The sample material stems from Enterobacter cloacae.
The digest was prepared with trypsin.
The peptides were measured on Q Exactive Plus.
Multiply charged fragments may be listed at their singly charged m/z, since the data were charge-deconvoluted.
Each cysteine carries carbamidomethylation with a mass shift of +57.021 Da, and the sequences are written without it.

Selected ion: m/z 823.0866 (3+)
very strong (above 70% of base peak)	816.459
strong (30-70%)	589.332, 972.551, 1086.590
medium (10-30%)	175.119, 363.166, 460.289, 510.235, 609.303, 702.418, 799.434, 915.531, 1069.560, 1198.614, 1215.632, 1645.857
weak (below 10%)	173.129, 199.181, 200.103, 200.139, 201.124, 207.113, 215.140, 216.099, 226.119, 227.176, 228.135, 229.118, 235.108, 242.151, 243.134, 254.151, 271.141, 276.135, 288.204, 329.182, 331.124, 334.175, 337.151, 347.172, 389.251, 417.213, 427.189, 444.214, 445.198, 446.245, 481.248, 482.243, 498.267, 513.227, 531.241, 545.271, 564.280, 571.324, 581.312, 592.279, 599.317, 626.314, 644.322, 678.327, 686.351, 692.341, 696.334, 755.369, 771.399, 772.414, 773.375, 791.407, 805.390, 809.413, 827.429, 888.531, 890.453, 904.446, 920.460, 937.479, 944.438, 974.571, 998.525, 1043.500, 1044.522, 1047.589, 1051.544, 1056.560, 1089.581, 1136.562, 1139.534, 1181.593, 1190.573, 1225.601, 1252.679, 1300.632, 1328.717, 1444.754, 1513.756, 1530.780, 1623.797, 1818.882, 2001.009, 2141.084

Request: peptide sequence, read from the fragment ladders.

The precursor sits at m/z 823.0866 with charge 3+, so the neutral mass is 2466.238 Da.

Series: y; read from: C-terminus; start: water plus a proton (19.018):
y1 175.119: +156.101 = R
y2 288.204: +113.085 = L/I
y3 389.251: +101.047 = T
y4 460.289: +71.038 = A
y5 589.332: +129.043 = E
y6 702.418: +113.086 = L/I
y7 816.459: +114.041 = N
y8 915.531: +99.072 = V
y9 972.551: +57.020 = G
y10 1086.590: +114.039 = N
y11 1215.632: +129.042 = E
y12 1328.717: +113.085 = L/I
y14 1530.780: +202.063 = a gap that fits A + M, or D + S (order open)
Whole peptide (MH+) minus the last y ion: 936.47 = a gap of unknown composition

b series (read from the N-terminus; start 1.007, a proton):
b2 235.108: +234.101 = a gap that fits A + Y, or F + S, or H + P (order open)
b3 363.166: +128.058 = Q
b4 510.235: +147.069 = F
b5 609.303: +99.068 = V
b6 696.334: +87.031 = S
b7 809.413: +113.079 = L/I
b8 937.479: +128.066 = Q
b10 1139.534: +202.055 = a gap that fits D + S (order open)

Together the steps give (234.101 Da)QFVSLQ(202.055 Da)LENGVNLEATLR, with each open stretch written as its mass. L stands for leucine or isoleucine, which have the same mass.

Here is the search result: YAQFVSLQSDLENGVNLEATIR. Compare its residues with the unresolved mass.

Gap 234.101 -> YA (234.100)
Gap 202.055 -> SD (202.059)
Peptide mass: 2466.239 Da (calculated).

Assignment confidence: 99%
Assignments: 816.459 y7, 1086.590 y10, 972.551 y9, 589.332 y5, 702.418 y6, 1215.632 y11, 460.289 y4, 363.166 b3, 609.303 b5, 1198.614 y11-NH3, 915.531 y8, 510.235 b4, 175.119 y1, 1069.560 y10-NH3, 799.434 y7-NH3, 389.251 y3, 937.479 b8, 581.312 a5, 1513.756 y14-NH3, 1139.534 b10, 791.407 b7-H2O, 1530.780 y14, 696.334 b6, 482.243 a4, 809.413 b7, 1328.717 y12, 235.108 b2, 201.124 SL internal, 207.113 a2, 920.460 b8-NH3, 329.182 SLQ internal, 678.327 b6-H2O, 243.134 LE internal, 347.172 AQF internal, 173.129 SL-CO internal, 288.204 y2, 276.135 QF internal, 215.140 TI internal, 271.141 NGV internal, 228.135 NL internal, 200.139 NL-CO internal, 200.103 AQ internal, 331.124 QSD internal, 592.279 b5-NH3, 571.324 y5-H2O, 242.151 LQ internal, 334.175 FVS internal, 216.099 QS internal, 599.317 y11-H2O++, 229.118 DL internal